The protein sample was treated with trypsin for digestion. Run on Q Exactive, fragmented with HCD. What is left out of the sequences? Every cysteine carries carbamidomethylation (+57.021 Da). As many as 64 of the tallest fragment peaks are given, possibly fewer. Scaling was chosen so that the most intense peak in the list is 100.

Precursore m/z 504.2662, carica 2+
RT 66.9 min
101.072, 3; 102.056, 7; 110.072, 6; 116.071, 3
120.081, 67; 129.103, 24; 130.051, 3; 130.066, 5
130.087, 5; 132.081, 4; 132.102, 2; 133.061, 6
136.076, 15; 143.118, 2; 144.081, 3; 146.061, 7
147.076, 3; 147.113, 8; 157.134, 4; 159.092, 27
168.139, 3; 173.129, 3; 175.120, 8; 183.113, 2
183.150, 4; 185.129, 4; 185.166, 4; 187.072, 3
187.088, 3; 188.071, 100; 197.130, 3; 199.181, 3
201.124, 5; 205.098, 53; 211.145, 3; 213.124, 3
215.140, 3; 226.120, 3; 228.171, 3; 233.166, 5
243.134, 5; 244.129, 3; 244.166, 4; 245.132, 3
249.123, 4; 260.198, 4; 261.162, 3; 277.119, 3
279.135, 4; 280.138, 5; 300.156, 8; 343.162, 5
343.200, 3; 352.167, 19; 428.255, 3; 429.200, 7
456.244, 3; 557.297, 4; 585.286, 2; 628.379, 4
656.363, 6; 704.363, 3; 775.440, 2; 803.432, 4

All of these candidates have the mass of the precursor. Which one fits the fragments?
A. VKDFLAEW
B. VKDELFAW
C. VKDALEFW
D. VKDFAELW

The answer is C.

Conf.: 0.90
Identified fragments: 102.056 [imm. E] | 120.081 [imm. F] | 159.092 [imm. W] | 187.088 [y1-18] | 205.098 [y1] | 211.145 [b2-17] | 228.171 [b2] | 300.156 [int DAL] | 343.200 [b3] | 352.167 [y2] | 428.255 [int KDAL] | 429.200 [int DALE] | 656.363 [b6] | 775.440 [a7] | 803.432 [b7]